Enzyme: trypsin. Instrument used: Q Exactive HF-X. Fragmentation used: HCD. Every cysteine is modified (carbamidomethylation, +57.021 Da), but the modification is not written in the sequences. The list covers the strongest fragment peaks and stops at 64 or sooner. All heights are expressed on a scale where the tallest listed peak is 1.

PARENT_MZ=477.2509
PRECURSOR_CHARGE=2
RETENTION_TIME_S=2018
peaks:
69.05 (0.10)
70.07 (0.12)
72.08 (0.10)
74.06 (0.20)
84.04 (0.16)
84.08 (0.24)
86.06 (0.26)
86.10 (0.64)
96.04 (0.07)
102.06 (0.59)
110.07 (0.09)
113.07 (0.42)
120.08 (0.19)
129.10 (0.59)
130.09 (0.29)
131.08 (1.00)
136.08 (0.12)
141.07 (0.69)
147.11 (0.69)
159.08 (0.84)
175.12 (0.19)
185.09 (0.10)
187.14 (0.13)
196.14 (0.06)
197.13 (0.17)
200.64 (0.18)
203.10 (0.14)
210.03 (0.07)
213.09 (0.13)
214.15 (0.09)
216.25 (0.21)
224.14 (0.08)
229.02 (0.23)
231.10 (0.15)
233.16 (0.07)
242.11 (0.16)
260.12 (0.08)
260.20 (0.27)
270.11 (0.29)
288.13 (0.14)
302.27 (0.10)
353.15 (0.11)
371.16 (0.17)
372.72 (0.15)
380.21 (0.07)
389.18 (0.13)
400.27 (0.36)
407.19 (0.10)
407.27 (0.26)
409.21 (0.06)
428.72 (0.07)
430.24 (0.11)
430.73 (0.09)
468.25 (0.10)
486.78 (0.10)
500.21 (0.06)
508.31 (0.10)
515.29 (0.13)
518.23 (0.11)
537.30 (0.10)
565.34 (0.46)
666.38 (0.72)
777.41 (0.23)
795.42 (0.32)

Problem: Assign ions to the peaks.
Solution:
mz,ion
74.06,immonium T
84.04,immonium E-H2O
84.08,immonium K-NH3
86.10,immonium L/I
102.06,immonium E
120.08,immonium F
129.10,y1-H2O
130.09,y1-NH3
131.08,a2
141.07,b2-H2O
147.11,y1
159.08,b2
203.10,int TE-CO
213.09,int TE-H2O
231.10,int TE
260.12,a3
260.20,y2
270.11,b3-H2O
371.16,b4-H2O
407.19,int TGTF
407.27,y3
468.25,precursor-H2O 2+
508.31,y4
565.34,y5
666.38,y6
777.41,y7-H2O
795.42,y7

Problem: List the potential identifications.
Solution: GTETGTFIK (high, 99%)

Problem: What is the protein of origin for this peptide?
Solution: H15 domain-containing protein (Esi_0004_0149, D8LMF1), residues 51 to 59.

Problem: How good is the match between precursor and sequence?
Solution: Error in ppm: +0.7 (calculated m/z 477.2506).

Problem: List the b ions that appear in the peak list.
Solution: b2.